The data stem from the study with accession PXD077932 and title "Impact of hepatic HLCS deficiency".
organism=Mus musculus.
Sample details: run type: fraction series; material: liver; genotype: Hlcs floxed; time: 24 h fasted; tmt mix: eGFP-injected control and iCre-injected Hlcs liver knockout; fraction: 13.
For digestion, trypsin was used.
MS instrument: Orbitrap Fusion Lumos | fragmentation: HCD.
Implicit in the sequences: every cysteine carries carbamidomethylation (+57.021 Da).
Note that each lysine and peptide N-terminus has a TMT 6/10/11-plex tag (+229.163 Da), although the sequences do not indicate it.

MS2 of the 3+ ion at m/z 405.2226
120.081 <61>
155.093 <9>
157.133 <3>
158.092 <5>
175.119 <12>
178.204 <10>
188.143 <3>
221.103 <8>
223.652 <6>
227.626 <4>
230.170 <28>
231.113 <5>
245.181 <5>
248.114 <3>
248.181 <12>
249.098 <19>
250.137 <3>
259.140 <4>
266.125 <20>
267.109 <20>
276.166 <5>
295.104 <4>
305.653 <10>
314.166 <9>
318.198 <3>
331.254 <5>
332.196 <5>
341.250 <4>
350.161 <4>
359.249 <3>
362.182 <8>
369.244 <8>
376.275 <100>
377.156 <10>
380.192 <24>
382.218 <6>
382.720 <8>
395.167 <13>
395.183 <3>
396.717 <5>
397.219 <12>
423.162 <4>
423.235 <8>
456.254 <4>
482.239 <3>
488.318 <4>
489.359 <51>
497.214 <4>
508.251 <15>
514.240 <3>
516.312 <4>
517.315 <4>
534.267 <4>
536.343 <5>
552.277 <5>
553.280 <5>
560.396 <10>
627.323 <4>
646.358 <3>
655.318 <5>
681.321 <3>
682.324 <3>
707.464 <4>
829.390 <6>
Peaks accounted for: [(175.12, "y_1 +R"), (276.17, "y_2 +T"), (423.24, "y_3 +F"), (552.28, "y_4 +E"), (681.32, "y_5 +E"), (158.09, "y_1-NH3"), (259.14, "y_2-NH3"), (534.27, "y_4-H2O"), (516.31, "b_2-NH3"), (120.08, "imm F"), (230.17, "tag ion")]
What it could be:
#1 RFEEFTR (prob. 99%)
Modifications: only the fixed ones
Theoretical neutral mass: 1212.6454 Da
Mass error: +0.5 ppm
Intensity explained: 21%
Cleavages seen: 5 of 6
Taxon: Mus musculus